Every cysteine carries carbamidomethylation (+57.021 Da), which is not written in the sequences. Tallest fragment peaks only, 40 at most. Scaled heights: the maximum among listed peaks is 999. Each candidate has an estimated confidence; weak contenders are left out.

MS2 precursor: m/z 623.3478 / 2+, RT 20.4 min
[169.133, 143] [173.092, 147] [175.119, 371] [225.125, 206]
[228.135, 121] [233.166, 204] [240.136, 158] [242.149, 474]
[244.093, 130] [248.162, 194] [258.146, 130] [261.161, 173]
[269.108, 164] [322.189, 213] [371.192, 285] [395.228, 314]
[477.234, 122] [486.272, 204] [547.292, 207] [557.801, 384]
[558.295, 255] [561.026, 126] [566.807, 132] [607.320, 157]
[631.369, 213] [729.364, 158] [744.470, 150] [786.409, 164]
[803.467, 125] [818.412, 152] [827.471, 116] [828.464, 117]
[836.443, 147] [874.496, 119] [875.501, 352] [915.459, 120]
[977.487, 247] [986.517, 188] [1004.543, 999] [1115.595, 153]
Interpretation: IQEMINEKLK (0.99)
PTMs: none; Elemental formula: C54H96N14O17S; Matched intensity: 53%; Backbone bonds with an ion: 6 of 9; Residues the ladder does not order: E7-K10
Peak identities: b2-17 (225.125), internal-IN (228.135), internal-EK-18 (240.136), b2 (242.149), internal-NE (244.093), internal-EK (258.146), b3 (371.192), y9-18^2 (557.801), y9-17^2 (558.295), y9^2 (566.807), y5 (631.369), b6 (729.364), y6 (744.470), y7 (875.501), y8-18 (986.517), y8 (1004.543), y9-17 (1115.595)

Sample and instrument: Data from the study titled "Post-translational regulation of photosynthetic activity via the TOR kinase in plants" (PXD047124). The sample comes from Nicotiana benthamiana. Conditions of this sample: material: leaf; treatment: AZD-8055 (TOR inhibitor); dose: 10 µM. Cleaved with trypsin. Setup: Q Exactive, HCD.